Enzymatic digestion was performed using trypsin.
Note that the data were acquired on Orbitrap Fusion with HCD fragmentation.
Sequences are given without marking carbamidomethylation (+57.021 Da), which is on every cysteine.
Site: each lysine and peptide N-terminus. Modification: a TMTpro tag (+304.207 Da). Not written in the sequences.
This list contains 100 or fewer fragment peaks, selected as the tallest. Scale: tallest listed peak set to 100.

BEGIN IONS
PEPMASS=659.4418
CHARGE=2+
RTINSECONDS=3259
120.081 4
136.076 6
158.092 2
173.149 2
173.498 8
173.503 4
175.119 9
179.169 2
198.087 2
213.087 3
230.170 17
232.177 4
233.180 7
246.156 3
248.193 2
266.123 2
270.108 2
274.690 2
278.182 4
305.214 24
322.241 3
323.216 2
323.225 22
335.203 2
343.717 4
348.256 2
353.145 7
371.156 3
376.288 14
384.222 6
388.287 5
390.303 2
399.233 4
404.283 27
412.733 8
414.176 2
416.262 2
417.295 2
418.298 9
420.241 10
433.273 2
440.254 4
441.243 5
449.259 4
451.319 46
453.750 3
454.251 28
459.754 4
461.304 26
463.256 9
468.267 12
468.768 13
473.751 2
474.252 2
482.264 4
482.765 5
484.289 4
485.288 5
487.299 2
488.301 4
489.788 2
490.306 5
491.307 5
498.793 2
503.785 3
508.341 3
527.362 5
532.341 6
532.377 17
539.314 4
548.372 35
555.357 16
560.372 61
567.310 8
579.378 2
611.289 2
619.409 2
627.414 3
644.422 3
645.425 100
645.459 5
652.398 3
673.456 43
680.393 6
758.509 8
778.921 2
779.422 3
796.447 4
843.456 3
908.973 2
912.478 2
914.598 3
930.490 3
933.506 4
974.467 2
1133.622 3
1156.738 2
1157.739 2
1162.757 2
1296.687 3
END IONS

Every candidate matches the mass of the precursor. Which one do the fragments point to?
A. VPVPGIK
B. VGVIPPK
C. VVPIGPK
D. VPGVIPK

B (VGVIPPK). Tally of matched b and y ions: 3 for A, 9 for B, 4 for C and 4 for D.

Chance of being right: 99%
Fragment matches:
y3	645.425
b3	560.372
y1	451.319
b4	673.456
y2	548.372
b1	404.283
b2	461.304
whole tag	305.214
a3	532.377
a1	376.288
y4	758.509
a4	645.459
y6	914.598
y3-H2O	627.414